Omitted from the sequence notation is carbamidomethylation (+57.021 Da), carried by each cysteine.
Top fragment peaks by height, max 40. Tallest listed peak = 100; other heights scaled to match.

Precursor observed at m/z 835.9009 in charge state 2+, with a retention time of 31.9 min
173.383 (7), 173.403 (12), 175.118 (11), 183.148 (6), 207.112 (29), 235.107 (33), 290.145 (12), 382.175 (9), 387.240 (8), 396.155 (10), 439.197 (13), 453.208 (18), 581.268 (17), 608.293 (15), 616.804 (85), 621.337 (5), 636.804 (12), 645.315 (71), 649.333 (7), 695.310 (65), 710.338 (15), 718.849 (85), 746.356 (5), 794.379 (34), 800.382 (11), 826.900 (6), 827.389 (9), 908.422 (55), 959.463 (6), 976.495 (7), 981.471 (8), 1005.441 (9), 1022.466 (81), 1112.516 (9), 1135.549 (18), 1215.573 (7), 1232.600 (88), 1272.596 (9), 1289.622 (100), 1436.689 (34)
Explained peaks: y1+ +R 175.118, y2+ +D 290.145, y3+ +Y 453.208, y4+ +Q 581.268, y5+ +N 695.310, y6+ +V 794.379, y7+ +N 908.422, y8+ +N 1022.466, y9+ +L 1135.549, y10+ +P 1232.600, y10++ 616.804, y11+ +G 1289.622, y11++ 645.315, y12+ +F 1436.689, y12++ 718.849, y13++ +Y 800.382, b2+ +AY 235.107, b3+ +F 382.175, b4+ +G 439.197, b6+ +PL 649.333, b9+ +NNV 976.495, y8-NH3+ 1005.441, y10-NH3+ 1215.573, y10-NH3++ 608.293, y11-NH3+ 1272.596, y11-NH3++ 636.804, y12-NH3++ 710.338, b7-NH3+ 746.356, b9-NH3+ 959.463, a2+ 207.112, a6+ 621.337, precursor-H2O++ 826.900, precursor-NH3++ 827.389
Possible sequences:
1. AYFGPLNNVNQYDR	high
Mods: none; Elemental formula: C75H107N21O23; Error: +1.4 ppm; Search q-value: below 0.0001; Protein: Gamma-aminobutyraldehyde dehydrogenase (prr, A0A0D8FY51); Location: 319-332; Protein's organism: Ferrimicrobium acidiphilum; Peptide ends: one end was not made by the enzyme; Order not shown by the fragments: none

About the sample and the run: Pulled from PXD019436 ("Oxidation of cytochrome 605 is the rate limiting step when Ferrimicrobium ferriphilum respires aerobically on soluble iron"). The sample was taken from Ferrimicrobium acidiphilum DSM 19497. Conditions of this sample: run type: fraction series; strain: DSM 19497; material: cells; fraction: basic reverse phase fraction 11. The protease here was trypsin. Instrument: Orbitrap Fusion; fragmentation: HCD.